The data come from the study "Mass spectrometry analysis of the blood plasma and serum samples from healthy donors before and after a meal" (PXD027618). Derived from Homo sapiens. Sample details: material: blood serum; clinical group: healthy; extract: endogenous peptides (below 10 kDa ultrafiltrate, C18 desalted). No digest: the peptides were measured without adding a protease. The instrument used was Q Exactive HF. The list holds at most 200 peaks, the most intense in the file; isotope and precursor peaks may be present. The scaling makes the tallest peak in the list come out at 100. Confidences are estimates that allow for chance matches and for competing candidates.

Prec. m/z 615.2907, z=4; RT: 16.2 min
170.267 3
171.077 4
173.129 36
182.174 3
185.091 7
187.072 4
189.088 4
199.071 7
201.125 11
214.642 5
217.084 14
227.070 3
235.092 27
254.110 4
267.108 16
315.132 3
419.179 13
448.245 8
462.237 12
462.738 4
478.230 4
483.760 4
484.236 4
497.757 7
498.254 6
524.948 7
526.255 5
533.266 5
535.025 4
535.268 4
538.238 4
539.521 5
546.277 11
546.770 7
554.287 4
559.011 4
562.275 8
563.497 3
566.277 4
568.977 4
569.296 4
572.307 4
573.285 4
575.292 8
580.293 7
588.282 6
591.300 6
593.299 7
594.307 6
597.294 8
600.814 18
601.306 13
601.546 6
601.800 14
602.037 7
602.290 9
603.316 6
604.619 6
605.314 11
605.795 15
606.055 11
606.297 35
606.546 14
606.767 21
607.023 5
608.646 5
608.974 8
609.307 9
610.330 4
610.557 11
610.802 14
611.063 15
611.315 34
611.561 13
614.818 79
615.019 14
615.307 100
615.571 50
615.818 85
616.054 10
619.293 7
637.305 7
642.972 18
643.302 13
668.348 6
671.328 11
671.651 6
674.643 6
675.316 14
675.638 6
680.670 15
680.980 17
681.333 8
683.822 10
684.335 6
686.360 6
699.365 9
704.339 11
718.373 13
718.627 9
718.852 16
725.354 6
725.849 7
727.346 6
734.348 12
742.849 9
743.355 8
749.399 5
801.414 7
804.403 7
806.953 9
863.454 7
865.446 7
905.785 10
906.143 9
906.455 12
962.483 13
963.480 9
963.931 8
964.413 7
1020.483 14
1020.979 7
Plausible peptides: {"KVREGESHAENETKSEDLPSSE": 0.99}
Monoisotopic mass: 2457.1256 Da; Bond coverage: 11 of 21; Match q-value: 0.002; Order taken from the database: K1-E6, S7-H8, K14-E16, P19-S20, S21-E22
Peaks accounted for:
217.084 → y2-H2O
235.092 → y2
315.132 → internal AEN
419.179 → y4
462.237 → b8^2+
462.738 → b8^2+ M+1
497.757 → b9^2+
498.254 → b9^2+ M+1
538.238 → y10-NH3^2+
562.275 → b10^2+
604.619 → b16^3+
619.293 → b11^2+
642.972 → b17^3+
643.302 → b17^3+ M+1
675.316 → b12-NH3^2+
680.670 → b18^3+
683.822 → b12^2+
699.365 → b6
734.348 → b13^2+
906.455 → b8-NH3
963.931 → b17^2+
964.413 → y18-H2O^2+
1020.483 → b18^2+
1020.979 → b18^2+ M+1